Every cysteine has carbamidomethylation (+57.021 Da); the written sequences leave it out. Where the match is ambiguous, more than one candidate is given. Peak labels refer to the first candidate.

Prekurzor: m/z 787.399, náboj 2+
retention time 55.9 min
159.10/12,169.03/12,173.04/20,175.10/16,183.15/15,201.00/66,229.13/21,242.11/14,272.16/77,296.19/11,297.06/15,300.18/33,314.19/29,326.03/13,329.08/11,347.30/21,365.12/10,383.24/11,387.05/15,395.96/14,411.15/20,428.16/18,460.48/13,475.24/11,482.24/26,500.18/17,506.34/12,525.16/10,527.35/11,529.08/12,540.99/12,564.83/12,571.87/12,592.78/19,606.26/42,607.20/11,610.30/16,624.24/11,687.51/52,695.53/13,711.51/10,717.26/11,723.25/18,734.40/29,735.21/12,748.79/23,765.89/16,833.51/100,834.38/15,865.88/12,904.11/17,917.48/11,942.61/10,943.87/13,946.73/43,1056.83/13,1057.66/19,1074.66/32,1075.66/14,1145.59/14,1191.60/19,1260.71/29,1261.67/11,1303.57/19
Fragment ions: 183.15 -> b(2)-H2O | 201.00 -> b(2) | 296.19 -> b(3)-H2O | 314.19 -> b(3) | 347.30 -> y(3) | 475.24 -> y(4) | 482.24 -> b(5)-H2O | 500.18 -> b(5) | 606.26 -> y(5) | 607.20 -> y(5) isotope | 610.30 -> b(6)-H2O | 687.51 -> y(12) 2+ | 734.40 -> y(6) | 735.21 -> y(6) isotope | 833.51 -> y(7) | 834.38 -> y(7) isotope | 946.73 -> y(8) | 1074.66 -> y(9) | 1075.66 -> y(9) isotope | 1145.59 -> y(10) | 1260.71 -> y(11) | 1261.67 -> y(11) isotope
Candidate sequences:
  EALN[+0.9840]AQIVQMQEAK (98%)
Modifications: deamidation on N4
Backbone bonds with an ion: 10 of 13
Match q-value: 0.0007
Protein: ATP synthase epsilon chain (atpC, A0A1S1P610)
Protein positions: 115-128
Taxon: Methylorubrum extorquens

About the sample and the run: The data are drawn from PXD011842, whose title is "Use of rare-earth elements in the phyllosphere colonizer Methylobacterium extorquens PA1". Species: Methylorubrum extorquens PA1. Sample details: strain: PA1; material: bacterial cells. Proteins were subjected to digestion with trypsin. Instrument: Orbitrap Fusion (fragmentation by HCD). The fragment scans are low resolution (about ±0.5 m/z).